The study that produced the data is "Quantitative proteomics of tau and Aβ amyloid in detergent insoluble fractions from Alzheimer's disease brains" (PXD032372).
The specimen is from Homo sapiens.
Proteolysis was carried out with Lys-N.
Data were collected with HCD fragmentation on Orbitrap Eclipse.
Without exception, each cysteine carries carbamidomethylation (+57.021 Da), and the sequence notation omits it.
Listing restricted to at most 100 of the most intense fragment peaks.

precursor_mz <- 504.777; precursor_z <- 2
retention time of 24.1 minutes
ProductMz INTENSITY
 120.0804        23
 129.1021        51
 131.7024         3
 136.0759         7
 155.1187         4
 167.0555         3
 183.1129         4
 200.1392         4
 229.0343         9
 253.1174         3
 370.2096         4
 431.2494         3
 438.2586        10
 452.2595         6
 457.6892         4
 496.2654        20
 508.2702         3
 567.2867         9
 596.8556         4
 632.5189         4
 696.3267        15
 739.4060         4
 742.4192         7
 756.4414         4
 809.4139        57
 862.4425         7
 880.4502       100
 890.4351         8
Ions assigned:
253.12,y2 +FS
567.29,y5 +RAS
696.33,y6 +E
809.41,y7 +L
880.45,y8 +A
200.14,b2 +KA
756.44,b7
452.26,b8 2+ +F
862.44,y8-H2O
183.11,b2-NH3
739.41,b7-NH3
370.21,b7-NH3 2+
496.27,precursor-NH3 2+
120.08,immonium F
Hits:
#1 KALERASFS: secure, 99%
PTMs: none
Molecular formula: C44H73N13O14
Calculated mass: 1007.5400 Da
Source protein: Thiol S-methyltransferase TMT1A (TMT1A, Q9H8H3)
Precursor neutral mass: 1007.539 Da